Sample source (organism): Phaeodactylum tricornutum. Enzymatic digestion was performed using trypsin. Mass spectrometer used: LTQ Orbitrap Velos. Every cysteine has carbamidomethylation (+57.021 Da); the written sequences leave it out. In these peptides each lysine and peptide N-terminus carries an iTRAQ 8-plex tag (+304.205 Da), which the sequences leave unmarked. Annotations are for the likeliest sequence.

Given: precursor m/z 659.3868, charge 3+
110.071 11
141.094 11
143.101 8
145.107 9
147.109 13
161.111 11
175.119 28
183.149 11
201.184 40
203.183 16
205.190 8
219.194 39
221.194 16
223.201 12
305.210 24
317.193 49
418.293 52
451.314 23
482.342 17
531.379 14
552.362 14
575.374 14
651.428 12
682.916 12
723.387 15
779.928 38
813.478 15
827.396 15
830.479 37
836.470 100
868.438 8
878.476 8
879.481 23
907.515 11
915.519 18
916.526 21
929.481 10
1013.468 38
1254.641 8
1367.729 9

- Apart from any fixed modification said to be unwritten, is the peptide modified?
  Nope.

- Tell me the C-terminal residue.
  Arginine, R.

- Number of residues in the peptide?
  It contains 12 residues.

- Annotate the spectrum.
  175.119 = y1 +R, 317.193 = y3 +AA, 827.396 = y7, 1013.468 = y9 +GE, 723.387 = y10++ +K, 779.928 = y11++ +L, 418.293 = b1 +L, 531.379 = b2 +L, 482.342 = b3++ +K, 575.374 = b5++ +GE, 830.479 = b9++, 305.210 = intact tag

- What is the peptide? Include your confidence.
  1. LLKGETFFDAAR (0.99)

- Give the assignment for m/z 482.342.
  At m/z 482.342: b3++, corresponding to the first 3 residues (LLK), charge 2+.

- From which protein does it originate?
  Nudix hydrolase domain-containing protein (PHATRDRAFT_35623, B7FYT0), residues 120 to 131.

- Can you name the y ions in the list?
  y1, y3, y7, y9, y10 and y11.

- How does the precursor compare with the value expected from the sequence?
  Error +1.7 ppm vs. calculated m/z 659.3857.